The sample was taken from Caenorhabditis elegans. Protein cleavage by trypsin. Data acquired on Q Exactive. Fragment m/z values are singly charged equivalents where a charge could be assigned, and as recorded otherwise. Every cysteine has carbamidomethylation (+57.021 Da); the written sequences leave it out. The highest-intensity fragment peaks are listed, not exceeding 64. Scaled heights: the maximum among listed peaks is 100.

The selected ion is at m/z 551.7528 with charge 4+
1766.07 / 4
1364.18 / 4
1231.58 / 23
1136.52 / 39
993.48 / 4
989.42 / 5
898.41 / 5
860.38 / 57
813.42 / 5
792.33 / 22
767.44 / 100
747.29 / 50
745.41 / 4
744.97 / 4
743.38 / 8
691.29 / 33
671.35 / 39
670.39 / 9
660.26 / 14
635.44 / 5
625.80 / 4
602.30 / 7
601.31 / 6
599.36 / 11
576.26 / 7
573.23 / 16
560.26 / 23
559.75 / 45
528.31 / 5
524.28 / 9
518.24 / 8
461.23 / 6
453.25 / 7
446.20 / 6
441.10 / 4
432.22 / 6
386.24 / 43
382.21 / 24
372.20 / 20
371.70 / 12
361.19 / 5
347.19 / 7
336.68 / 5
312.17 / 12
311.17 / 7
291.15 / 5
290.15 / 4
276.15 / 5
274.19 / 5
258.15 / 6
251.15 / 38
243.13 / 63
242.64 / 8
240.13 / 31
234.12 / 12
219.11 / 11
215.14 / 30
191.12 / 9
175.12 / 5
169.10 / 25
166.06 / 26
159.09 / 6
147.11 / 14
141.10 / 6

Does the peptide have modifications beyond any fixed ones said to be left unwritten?
Yes, report deamidation on N7.

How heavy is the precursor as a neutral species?
2202.982 Da, where the mass equals 4 times (m/z − 1.00728).

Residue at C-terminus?
Residue: lysine (K).

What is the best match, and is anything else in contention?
{"IHGGFGN[Deamidated]DVHTIYTDDNAEK": "90%"}

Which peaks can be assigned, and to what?
147.11: y1 | 251.15: b2 | 258.15: y2-18 | 276.15: y2 | 347.19: y3 | 461.23: y4 | 518.24: b10^2+ | 559.75: b11-18^2+ | 576.26: y5 | 691.29: y6 | 792.33: y7 | 898.41: b9 | 1136.52: b11 | 1231.58: b12-18

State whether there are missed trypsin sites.
Missed cleavages: none.

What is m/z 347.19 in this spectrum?
For m/z 347.19, the assignment is y3: the last 3 residues (AEK), charge 1+.

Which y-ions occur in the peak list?
y1, y2, y3, y4, y5, y6 and y7.

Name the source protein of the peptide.
DNA-directed RNA polymerase II subunit RPB1 (ama-1, P16356), residues 1229 to 1248.